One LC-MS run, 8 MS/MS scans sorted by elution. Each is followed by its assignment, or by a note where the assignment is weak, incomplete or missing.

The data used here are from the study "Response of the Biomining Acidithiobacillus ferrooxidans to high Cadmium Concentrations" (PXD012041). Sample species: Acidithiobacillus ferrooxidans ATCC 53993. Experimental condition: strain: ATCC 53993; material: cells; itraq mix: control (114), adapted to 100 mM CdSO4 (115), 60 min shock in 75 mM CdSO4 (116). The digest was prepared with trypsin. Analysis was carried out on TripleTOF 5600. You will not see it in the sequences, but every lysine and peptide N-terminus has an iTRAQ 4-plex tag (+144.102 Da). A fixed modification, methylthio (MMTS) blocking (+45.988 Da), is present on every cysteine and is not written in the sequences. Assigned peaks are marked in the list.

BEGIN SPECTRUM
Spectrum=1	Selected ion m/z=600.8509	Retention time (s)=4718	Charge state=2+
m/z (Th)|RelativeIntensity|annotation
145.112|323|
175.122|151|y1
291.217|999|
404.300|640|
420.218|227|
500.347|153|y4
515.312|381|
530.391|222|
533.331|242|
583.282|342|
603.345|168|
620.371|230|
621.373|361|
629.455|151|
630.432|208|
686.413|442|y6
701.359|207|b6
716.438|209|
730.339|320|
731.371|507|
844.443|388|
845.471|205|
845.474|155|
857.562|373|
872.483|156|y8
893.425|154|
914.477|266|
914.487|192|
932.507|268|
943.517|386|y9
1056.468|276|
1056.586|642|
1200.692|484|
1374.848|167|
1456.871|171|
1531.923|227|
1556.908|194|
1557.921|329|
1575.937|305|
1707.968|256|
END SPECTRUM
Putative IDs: {"LAADGEILVR": "60%", "IAADGEILVR": "25%"}
These differ only by I and L, which have the same mass.

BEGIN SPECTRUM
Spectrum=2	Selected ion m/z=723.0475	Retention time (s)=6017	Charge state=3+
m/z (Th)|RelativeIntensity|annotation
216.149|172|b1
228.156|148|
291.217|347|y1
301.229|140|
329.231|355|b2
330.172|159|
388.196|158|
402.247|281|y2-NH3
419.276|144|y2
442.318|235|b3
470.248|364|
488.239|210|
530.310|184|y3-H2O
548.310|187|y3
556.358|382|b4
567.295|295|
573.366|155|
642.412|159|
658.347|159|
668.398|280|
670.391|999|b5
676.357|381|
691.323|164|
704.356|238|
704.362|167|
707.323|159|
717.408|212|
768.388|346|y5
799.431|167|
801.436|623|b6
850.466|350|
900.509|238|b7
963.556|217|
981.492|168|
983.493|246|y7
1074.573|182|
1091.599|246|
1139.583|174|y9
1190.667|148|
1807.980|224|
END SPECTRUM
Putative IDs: {"AILNNMVQGVSQGYEQK": "99%"}
PTMs: only the fixed ones
Calculated mass: 2166.1347 Da
Backbone bonds with an ion: 13 of 16

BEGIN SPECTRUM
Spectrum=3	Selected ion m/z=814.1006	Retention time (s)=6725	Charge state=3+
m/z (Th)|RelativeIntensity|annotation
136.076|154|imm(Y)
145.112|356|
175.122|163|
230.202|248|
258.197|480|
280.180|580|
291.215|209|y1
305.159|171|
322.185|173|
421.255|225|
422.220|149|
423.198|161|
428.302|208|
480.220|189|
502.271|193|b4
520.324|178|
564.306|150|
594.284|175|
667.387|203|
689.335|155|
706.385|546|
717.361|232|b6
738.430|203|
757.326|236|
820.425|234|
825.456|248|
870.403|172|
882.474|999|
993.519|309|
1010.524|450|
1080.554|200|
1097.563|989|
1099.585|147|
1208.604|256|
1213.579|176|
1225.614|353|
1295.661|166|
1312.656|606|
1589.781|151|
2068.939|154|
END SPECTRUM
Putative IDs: {"AASQSQLDSAVASYQSAVAAVK": "60%", "M[Oxidation]GRWVAWTVTGYALLLMRR": "15%", "something unlisted": "25%"}
More than one peptide fits the precursor and some of the fragments.

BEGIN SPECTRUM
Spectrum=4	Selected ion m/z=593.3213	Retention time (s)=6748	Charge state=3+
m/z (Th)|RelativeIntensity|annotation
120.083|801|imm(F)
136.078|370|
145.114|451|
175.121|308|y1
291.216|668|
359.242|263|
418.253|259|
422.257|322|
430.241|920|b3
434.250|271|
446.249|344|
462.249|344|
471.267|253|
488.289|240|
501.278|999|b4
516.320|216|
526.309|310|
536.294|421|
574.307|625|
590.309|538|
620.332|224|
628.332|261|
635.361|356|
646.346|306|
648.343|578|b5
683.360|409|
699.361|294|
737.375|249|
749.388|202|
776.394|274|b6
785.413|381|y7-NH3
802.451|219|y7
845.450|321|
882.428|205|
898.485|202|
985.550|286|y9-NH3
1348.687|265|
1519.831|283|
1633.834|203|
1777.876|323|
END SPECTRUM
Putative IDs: {"LGDAFQSLSAEALRR": "90%"}
PTMs: only the fixed ones
Calculated mass: 1776.9604 Da
Backbone bonds with an ion: 6 of 14

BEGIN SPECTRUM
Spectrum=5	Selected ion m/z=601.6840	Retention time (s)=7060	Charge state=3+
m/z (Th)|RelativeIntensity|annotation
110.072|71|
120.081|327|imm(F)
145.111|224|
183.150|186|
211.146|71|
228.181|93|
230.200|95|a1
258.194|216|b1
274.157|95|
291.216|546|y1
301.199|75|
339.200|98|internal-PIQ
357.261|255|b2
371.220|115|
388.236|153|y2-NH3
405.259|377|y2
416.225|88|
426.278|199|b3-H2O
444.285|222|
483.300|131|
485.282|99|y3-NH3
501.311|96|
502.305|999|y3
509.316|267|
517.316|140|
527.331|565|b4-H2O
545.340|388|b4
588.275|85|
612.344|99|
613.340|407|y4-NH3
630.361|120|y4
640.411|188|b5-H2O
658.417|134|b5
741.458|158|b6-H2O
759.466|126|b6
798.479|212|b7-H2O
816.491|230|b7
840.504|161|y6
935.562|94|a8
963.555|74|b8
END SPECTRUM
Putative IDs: {"LVSTITGFPIQPNK": "99%"}
PTMs: only the fixed ones
Calculated mass: 1802.0546 Da
Backbone bonds with an ion: 11 of 13

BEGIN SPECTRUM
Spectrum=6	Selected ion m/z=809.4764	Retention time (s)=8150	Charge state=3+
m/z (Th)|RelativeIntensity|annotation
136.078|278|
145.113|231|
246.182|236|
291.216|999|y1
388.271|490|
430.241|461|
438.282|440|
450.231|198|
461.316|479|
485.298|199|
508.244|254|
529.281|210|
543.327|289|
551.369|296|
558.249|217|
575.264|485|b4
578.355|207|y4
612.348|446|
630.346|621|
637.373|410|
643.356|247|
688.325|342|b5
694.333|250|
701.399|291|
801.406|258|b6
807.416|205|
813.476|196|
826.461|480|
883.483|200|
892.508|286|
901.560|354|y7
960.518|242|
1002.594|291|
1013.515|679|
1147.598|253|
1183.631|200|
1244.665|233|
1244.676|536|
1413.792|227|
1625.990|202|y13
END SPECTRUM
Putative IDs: {"SDNNLLVIVQERPIISSIK": "90%"}
PTMs: only the fixed ones
Calculated mass: 2425.4148 Da
Backbone bonds with an ion: 6 of 18

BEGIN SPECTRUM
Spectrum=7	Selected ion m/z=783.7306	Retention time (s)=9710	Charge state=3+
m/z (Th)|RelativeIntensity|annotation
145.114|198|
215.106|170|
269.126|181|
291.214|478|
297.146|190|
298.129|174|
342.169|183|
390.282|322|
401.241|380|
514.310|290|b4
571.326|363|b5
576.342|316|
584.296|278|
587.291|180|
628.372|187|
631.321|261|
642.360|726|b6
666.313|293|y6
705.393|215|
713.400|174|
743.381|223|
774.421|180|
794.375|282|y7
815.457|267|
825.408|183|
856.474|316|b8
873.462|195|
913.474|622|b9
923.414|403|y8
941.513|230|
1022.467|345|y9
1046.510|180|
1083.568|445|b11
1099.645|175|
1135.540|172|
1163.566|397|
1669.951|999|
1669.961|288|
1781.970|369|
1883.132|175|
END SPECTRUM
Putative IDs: {"QAGLGAVDGLGMLVEQGAESFR": "90%"}
PTMs: only the fixed ones
Calculated mass: 2348.1916 Da
Backbone bonds with an ion: 10 of 21

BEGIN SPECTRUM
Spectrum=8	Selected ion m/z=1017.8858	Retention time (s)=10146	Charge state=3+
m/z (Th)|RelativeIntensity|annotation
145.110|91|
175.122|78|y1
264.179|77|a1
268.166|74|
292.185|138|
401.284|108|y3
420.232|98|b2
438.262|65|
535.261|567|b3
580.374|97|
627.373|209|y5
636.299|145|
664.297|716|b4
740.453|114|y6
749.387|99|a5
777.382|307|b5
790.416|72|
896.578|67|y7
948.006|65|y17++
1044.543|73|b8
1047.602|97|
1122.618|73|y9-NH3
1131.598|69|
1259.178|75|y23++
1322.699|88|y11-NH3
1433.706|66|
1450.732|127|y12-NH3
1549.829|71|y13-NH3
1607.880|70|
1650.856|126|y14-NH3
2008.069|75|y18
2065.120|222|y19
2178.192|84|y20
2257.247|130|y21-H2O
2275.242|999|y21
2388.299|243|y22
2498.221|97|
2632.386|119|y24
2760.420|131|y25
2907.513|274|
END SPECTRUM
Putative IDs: {"FQDELPLGLGGITVQEANERIPELLR": "99%"}
PTMs: only the fixed ones
Calculated mass: 3050.6522 Da
Backbone bonds with an ion: 14 of 25